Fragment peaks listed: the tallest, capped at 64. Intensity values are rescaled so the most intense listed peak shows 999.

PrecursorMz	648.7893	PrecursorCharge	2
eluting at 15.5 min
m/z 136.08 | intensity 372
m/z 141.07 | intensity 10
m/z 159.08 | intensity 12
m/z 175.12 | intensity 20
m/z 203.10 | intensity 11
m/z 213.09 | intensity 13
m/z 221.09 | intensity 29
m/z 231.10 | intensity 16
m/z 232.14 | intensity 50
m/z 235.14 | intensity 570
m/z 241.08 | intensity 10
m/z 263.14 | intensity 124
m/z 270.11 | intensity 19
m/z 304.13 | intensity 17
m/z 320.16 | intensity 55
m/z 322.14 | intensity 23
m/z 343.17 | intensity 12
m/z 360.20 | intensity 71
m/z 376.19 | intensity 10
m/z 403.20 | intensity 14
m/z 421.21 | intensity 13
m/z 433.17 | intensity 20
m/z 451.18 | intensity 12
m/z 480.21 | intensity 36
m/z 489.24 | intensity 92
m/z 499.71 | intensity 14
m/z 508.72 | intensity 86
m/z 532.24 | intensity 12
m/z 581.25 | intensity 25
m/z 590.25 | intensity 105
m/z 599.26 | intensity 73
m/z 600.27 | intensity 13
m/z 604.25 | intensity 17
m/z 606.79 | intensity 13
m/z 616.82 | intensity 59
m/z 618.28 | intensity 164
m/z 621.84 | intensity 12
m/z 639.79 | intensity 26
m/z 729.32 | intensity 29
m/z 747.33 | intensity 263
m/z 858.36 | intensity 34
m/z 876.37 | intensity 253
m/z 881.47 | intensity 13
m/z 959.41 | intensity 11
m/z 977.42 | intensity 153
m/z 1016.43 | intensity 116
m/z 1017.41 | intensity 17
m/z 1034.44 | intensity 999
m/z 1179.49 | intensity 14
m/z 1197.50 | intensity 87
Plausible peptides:
1) VYGTEEEEQGR (0.99)
PTMs: none
Theoretical neutral mass: 1295.5630 Da
Precursor error: +0.8 ppm
Bond coverage: 10 of 10
Protein: ABC transporter B member 26 (KIW84_023056, A0A9D4YHW5)
Location: 375-385
Organism: Pisum sativum
Precursor neutral mass: 1295.564 Da
Order not shown by the fragments: none
Explained peaks: 175.12 -> y1 | 232.14 -> y2 | 360.20 -> y3 | 489.24 -> y4 | 618.28 -> y5 | 747.33 -> y6 | 876.37 -> y7 | 977.42 -> y8 | 1034.44 -> y9 | 1197.50 -> y10 | 599.26 -> y10++ | 263.14 -> b2 | 320.16 -> b3 | 421.21 -> b4 | 343.17 -> y3-NH3 | 600.27 -> y5-H2O | 729.32 -> y6-H2O | 858.36 -> y7-H2O | 959.41 -> y8-H2O | 480.21 -> y8-H2O++ | 1016.43 -> y9-H2O | 1017.41 -> y9-NH3 | 508.72 -> y9-H2O++ | 1179.49 -> y10-H2O | 590.25 -> y10-H2O++ | 403.20 -> b4-H2O | 532.24 -> b5-H2O | 235.14 -> a2 | 141.07 -> internal GT-H2O | 159.08 -> internal GT | 203.10 -> internal TE-CO | 213.09 -> internal TE-H2O | 221.09 -> internal YG | 231.10 -> internal TE | 304.13 -> internal YGT-H2O | 322.14 -> internal YGT | 451.18 -> internal YGTE | 136.08 -> imm Y

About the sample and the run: Organism: Lathyrus oleraceus. Sample conditions: material: chloroplast membrane fraction; extract: sucrose gradient membrane fraction, in-gel tryptic digest. Proteins were proteolysed with trypsin. Instrument: Orbitrap Eclipse.